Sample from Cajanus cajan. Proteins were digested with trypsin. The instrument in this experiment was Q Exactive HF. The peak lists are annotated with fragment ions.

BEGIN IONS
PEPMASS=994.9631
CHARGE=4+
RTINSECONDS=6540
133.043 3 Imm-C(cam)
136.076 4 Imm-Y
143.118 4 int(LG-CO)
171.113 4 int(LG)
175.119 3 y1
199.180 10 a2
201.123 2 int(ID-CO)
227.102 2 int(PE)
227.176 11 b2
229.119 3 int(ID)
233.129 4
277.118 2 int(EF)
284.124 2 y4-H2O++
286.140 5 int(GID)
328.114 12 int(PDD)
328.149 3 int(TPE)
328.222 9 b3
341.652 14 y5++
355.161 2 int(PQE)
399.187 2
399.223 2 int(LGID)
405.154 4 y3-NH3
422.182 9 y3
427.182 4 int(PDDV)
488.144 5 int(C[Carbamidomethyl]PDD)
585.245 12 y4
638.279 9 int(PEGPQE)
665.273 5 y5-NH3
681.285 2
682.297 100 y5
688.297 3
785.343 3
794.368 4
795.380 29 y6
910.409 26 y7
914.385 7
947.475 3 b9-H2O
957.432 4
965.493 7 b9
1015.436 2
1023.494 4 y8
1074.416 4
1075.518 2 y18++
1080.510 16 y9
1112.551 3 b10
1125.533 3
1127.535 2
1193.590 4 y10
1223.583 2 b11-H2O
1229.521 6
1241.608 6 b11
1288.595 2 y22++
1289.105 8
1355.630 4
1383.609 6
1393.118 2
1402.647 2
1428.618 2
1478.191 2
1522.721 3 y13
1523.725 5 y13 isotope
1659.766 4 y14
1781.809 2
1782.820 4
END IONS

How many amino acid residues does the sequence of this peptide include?
A total of 34 residues.

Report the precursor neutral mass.
First m/z − 1.00728, then × 4: 3975.823 Da.

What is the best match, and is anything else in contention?
LLTPEGPQEFEC[Carbamidomethyl]PDDVYIVDHAEELGIDLPYSC[Carbamidomethyl]R
Conf.: 0.99
Not ruled out: none found

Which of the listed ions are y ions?
y1, y3, y4, y5, y6, y7, y8, y9, y10, y13, y14, y18 and y22.

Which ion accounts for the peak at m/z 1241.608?
m/z 1241.608 is assigned as b11, that is, the first 11 residues (LLTPEGPQEFE), charge 1+.

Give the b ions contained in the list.
b2, b3, b9, b10 and b11.

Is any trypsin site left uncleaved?
No, none.